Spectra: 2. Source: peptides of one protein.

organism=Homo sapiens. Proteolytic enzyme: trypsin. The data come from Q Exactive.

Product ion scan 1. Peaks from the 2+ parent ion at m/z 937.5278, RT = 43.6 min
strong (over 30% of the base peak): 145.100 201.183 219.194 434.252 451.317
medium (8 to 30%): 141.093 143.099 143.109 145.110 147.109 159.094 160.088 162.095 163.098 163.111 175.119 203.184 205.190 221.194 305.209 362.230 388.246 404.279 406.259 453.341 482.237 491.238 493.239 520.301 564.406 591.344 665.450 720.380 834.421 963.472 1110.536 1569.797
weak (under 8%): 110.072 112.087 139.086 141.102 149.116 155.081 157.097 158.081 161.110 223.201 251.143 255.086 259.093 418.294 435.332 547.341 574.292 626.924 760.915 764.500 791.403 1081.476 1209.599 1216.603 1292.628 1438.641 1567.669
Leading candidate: [+304.2054]-TNAENEFVTIK[+304.2054] (99%)
Fragment annotation: 451.32: y1; 564.41: y2; 665.45: y3; 406.26: b1; 520.30: b2; 591.34: b3; 720.38: b4; 834.42: b5; 963.47: b6; 1110.54: b7; 1209.60: b8; 1292.63: b9-H2O

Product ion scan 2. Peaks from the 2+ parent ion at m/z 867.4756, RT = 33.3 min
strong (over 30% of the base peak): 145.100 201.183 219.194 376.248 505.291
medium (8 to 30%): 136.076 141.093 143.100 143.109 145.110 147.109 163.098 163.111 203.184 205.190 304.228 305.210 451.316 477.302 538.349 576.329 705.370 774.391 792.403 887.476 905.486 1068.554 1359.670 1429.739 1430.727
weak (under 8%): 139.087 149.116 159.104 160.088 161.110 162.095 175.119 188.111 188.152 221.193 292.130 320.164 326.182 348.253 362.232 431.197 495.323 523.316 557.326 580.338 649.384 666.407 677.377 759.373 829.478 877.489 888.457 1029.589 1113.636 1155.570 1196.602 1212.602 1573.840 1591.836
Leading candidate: [+304.2054]-AEAESLYQSK[+304.2054] (99%)
Fragment annotation: 451.32: y1; 538.35: y2; 666.41: y3; 829.48: y4; 1029.59: y6; 376.25: b1; 505.29: b2; 576.33: b3; 705.37: b4; 792.40: b5; 905.49: b6; 1068.55: b7; 1196.60: b8; 649.38: y3-NH3; 774.39: b5-H2O; 887.48: b6-H2O; 348.25: a1; 677.38: a4; 877.49: a6; 136.08: imm(Y); 305.21: intact tag

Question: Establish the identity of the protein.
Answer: Keratin, type II cytoskeletal 1 (KRT1, P04264).

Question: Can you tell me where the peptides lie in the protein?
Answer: TNAENEFVTIK (278-288), AEAESLYQSK (367-376).

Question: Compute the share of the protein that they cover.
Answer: In residues: 21 of 644, or 3%.